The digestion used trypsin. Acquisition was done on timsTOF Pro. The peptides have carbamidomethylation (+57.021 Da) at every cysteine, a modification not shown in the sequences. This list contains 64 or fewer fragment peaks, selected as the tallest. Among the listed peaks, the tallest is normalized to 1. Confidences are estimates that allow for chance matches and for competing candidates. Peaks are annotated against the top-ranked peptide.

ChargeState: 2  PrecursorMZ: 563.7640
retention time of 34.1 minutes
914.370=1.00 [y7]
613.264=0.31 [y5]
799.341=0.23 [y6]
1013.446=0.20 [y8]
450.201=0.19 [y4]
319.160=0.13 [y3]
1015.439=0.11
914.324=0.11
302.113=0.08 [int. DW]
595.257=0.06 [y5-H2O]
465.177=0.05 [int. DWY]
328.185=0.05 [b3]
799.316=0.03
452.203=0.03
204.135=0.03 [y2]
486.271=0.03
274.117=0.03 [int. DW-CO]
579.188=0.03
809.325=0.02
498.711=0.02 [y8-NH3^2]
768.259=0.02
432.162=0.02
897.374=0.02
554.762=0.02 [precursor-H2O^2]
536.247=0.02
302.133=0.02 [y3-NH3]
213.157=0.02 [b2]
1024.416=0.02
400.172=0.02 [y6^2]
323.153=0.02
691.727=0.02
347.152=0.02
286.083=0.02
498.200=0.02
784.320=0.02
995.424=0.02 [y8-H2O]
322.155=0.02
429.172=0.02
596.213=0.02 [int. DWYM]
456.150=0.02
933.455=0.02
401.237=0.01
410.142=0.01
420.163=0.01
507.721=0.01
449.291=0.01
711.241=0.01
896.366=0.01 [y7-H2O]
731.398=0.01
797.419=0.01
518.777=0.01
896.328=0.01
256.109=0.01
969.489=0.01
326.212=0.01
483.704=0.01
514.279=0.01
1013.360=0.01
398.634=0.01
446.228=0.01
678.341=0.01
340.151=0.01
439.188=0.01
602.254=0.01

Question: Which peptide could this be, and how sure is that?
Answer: IVDWYMDGK
Est. probability: 99%

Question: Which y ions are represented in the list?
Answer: y2, y3, y4, y5, y6, y7 and y8.

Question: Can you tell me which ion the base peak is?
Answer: The ion y7 accounts for m/z 914.370: the last 7 residues (DWYMDGK), charge 1+.